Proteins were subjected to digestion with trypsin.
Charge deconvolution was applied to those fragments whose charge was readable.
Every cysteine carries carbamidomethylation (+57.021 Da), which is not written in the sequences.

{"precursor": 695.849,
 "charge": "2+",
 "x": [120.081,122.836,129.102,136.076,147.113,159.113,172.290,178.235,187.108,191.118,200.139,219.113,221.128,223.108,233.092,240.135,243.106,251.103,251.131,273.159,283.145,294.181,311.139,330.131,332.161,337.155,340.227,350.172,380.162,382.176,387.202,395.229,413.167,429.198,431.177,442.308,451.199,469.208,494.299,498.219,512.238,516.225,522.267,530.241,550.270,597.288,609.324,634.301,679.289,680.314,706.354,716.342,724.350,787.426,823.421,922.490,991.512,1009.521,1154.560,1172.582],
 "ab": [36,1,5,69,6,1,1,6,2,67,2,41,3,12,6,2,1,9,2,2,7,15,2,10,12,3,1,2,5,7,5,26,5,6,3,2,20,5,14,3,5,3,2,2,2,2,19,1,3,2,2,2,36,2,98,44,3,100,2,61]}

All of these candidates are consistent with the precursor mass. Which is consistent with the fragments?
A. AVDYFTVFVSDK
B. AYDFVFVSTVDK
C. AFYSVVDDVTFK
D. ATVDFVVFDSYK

C, which is AFYSVVDDVTFK. For the b and y ions, the match counts are 1 for A, 1 for B, 13 for C and 2 for D.

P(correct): 0.99
Interpreted peaks:
imm(F)	120.081
y1-H2O	129.102
imm(Y)	136.076
y1	147.113
internal SV-CO	159.113
internal SV	187.108
a2	191.118
b2	219.113
internal YS-CO	223.108
internal YS-H2O	233.092
internal YS	251.103
internal FY-CO	283.145
y2	294.181
internal FY	311.139
internal VDD	330.131
internal YSV-H2O	332.161
internal YSV	350.172
b3	382.176
y3	395.229
internal VVDD	429.198
internal DDVT	431.177
b4-H2O	451.199
b4	469.208
y4	494.299
b5-H2O	550.270
y5	609.324
y6	724.350
y7	823.421
y8	922.490
y9-H2O	991.512
y9	1009.521
y10	1172.582